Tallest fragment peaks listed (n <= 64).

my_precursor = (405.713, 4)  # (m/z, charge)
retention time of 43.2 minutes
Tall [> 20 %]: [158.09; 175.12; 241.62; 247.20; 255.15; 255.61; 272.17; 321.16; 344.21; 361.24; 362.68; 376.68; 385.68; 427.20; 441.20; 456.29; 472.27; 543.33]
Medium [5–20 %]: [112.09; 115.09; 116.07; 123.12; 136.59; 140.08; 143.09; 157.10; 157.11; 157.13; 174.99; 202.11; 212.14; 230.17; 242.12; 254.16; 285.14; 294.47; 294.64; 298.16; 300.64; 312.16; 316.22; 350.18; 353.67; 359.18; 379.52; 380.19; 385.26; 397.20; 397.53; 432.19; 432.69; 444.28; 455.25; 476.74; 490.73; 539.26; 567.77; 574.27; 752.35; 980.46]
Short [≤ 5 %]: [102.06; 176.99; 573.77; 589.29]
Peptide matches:
#1 (tmt)-NQLEEVPSALPR + a calcium ion in place of two protons (+37.947 Da) (site open)	highly likely, 90%
From protein: Prolargin (Prelp, Q9JK53)
Protein positions: 156-167
Neutral mass: 1618.823 Da
Assigned peaks: y1 175.12 | y2 272.17 | y2^2+ 136.59 | y3 385.26 | y4 456.29 | y5 543.33 | b1 344.21 | b2 472.27 | b4 752.35 | b6 980.46 | y1-H2O 157.11 | y1-NH3 158.09 | y2-H2O 254.16 | y2-NH3 255.15 | b2-NH3 455.25 | a1 316.22 | a2 444.28 | imm(E) 102.06 | imm(R-NH3) 112.09 | cleaved tag 230.17

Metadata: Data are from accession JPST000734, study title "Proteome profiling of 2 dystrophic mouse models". The sample was obtained from Mus musculus. Recorded for this sample: strain: C57BL/6 background; material: tibialis anterior muscle; health: mixed: healthy and Duchenne muscular dystrophy models; time: 16 weeks of age; multiplexed genotypes: wild type, mdx, mdx52 (3 mice each); fraction: IEF fraction 49. Proteins were subjected to digestion with trypsin. Spectra were recorded on Q Exactive using HCD fragmentation.